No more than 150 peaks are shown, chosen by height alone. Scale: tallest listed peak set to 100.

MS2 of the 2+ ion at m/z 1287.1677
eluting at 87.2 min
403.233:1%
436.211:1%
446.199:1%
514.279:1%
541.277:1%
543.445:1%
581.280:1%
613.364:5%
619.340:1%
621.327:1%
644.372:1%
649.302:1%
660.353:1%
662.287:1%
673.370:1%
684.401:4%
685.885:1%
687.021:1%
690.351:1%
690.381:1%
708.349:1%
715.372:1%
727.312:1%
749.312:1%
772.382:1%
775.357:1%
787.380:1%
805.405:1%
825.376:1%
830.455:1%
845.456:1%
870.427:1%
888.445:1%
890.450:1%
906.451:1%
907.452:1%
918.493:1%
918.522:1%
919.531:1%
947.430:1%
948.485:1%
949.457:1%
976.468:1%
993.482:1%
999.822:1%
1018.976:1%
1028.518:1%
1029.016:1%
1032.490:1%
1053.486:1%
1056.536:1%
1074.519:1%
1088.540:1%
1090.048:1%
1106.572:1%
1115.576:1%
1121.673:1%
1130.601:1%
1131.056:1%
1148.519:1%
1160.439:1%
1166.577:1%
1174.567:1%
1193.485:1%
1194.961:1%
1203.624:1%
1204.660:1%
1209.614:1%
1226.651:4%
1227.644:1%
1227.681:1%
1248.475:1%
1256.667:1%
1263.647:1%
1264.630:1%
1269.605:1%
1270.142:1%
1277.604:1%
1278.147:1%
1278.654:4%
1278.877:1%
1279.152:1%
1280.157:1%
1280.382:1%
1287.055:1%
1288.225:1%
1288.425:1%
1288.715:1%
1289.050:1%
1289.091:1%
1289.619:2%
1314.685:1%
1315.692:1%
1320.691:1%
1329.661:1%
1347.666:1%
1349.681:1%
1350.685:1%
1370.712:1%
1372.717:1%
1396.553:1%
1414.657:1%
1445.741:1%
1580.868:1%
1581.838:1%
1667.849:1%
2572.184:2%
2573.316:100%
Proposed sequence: LLSGFTADTSPLGSPPNSFAPLVER, 0.90
Mods: none; Molecular formula: C116H181N29O37; Theoretical neutral mass: 2572.3173 Da; Precursor mass error: +1.4 ppm; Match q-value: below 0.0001
Annotation: 403.233 y_3, 613.364 y_5, 619.340 b_6, 684.401 y_6, 690.381 b_7, 805.405 b_8, 888.445 b_9-H2O, 906.451 b_9, 907.452 b_9 13C, 918.493 y_8, 993.482 b_10, 1028.518 y_20 2+, 1029.016 y_20 2+ 13C, 1203.624 b_12, 1209.614 y_11-NH3, 1226.651 y_11, 1227.644 y_11 13C, 1278.147 precursor-H2O 2+, 1278.654 precursor-NH3 2+, 1279.152 precursor-NH3 2+ 13C, 1329.661 b_14-H2O, 1347.666 b_14, 1370.712 y_13, 1667.849 y_16, 2573.316 precursor

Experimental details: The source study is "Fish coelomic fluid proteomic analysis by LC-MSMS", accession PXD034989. Digestion was done with trypsin. MS used: timsTOF Pro.